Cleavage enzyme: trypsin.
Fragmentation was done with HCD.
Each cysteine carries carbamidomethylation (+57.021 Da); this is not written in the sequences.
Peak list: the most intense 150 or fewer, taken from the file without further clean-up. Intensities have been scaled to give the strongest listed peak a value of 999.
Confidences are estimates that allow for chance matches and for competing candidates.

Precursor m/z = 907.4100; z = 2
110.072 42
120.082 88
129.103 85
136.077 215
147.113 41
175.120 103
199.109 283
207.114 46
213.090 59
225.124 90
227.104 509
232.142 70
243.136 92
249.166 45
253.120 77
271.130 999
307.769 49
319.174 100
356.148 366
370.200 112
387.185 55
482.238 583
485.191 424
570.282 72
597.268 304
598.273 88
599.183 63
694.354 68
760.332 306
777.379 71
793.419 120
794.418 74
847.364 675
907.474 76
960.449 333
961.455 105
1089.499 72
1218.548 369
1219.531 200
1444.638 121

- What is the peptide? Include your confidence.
  [Acetyl]-DIVPEEELSYDYSGR (very high)

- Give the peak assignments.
  - y1, 175.120
- y2, 232.142
- y3, 319.174
- y4, 482.238
- y5, 597.268
- y6, 760.332
- y7, 847.364
- y8, 960.449
- y9, 1089.499
- y10, 1218.548
- y12, 1444.638
- b2, 271.130
- b3, 370.200
- b2-H2O, 253.120
- a2, 243.136
- internal PE-CO, 199.109
- internal PE, 227.104
- internal PEE, 356.148
- internal PEEE, 485.191
- internal PEEEL, 598.273
- immonium Y, 136.077
- y8 13C, 961.455

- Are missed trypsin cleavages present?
  None present.